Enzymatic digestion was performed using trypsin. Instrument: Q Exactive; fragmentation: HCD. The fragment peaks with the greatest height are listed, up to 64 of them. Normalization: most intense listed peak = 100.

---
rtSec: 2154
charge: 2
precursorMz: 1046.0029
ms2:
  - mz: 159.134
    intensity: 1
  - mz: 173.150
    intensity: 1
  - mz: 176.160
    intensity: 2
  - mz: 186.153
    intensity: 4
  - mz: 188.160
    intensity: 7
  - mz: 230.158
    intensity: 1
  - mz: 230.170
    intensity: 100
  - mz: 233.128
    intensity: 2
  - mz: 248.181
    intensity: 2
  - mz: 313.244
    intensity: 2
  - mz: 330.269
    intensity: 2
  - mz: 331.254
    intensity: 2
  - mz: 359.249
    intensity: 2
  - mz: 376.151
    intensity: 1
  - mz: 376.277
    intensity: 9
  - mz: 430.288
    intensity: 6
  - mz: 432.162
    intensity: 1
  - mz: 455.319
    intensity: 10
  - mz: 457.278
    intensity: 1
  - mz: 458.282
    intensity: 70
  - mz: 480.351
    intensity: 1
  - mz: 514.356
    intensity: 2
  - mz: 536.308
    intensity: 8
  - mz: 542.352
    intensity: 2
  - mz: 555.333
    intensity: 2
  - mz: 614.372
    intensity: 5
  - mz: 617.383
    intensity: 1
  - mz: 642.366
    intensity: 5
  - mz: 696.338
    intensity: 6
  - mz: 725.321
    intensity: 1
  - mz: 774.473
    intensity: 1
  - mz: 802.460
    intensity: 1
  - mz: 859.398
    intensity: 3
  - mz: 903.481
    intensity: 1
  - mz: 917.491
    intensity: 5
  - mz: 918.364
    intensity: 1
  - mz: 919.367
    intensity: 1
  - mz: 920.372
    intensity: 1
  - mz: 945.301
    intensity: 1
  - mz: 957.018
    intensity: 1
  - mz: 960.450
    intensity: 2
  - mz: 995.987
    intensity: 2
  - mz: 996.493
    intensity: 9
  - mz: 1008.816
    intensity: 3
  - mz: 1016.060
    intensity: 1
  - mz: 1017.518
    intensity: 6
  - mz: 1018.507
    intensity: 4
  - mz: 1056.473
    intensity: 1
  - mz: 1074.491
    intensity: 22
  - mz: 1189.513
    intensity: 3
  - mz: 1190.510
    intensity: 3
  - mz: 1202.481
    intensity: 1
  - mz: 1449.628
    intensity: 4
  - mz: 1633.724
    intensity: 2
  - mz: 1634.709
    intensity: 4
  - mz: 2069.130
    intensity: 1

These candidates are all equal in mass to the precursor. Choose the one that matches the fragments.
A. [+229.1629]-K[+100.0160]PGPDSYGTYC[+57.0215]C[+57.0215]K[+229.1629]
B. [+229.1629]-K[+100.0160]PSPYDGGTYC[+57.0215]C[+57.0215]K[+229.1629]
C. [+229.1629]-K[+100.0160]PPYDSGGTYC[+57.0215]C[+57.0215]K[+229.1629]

[+229.1629]-K[+100.0160]PSPYDGGTYC[+57.0215]C[+57.0215]K[+229.1629] (B).

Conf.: fairly high
Peak annotations:
376.277: y1
536.308: y2
696.338: y3
859.398: y4
960.450: y5
1074.491: y7
1189.513: y8
1449.628: y10
725.321: y10^2
1633.724: y12
458.282: b1
555.333: b2
642.366: b3
1017.518: b6
359.249: y1-NH3
1056.473: y7-H2O
430.288: a1
614.372: a3
376.151: int(PYD)
230.170: intact tag
1190.510: y8 M+1